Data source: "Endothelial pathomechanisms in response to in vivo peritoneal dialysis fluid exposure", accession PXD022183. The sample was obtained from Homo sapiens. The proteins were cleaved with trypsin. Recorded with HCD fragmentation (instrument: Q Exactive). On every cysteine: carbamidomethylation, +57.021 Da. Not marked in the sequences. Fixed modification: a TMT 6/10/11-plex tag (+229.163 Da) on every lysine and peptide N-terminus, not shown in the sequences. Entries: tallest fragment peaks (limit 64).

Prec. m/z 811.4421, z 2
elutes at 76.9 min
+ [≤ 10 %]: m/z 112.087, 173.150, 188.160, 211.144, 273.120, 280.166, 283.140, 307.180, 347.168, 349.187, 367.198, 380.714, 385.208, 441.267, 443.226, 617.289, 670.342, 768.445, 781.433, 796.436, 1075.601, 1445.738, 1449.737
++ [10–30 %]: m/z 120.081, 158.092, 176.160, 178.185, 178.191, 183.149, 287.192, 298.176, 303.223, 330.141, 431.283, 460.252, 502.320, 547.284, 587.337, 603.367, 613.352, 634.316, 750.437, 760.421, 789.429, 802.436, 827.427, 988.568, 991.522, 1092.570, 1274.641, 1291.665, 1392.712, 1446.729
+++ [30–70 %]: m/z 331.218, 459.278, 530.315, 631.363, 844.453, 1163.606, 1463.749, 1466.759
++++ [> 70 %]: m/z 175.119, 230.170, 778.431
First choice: TQATFPISSLGDR - near certain, 99%
Modified residues: only the fixed ones; Mass error: +1.4 ppm; Bond coverage: 10 of 12; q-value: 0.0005; Source protein: Protein 4.2 (EPB42, P16452); Location: 75-87; Neutral mass: 1620.870 Da; Stretches of unproven order: P6-I7, G11-D12
Peak annotations: 112.087 (imm R-17), 120.081 (imm F), 158.092 (y1-17), 175.119 (y1), 183.149 (int PI-28), 211.144 (int PI), 230.170 (whole tag), 273.120 (y2-17), 280.166 (int PIS-18), 298.176 (int PIS), 303.223 (a1), 330.141 (y3-17), 331.218 (b1), 347.168 (y3), 385.208 (int PISS), 431.283 (a2), 441.267 (b2-18), 443.226 (y4-17), 459.278 (b2), 460.252 (y4), 502.320 (a3), 530.315 (b3), 547.284 (y5), 603.367 (a4), 613.352 (b4-18), 617.289 (y6-17), 631.363 (b4), 634.316 (y6), 750.437 (a5), 760.421 (b5-18), 778.431 (b5), 802.436 (p-18^2+), 827.427 (y8-17), 844.453 (y8), 988.568 (b7), 991.522 (y9), 1075.601 (b8), 1092.570 (y10), 1163.606 (y11), 1274.641 (y12-17), 1291.665 (y12)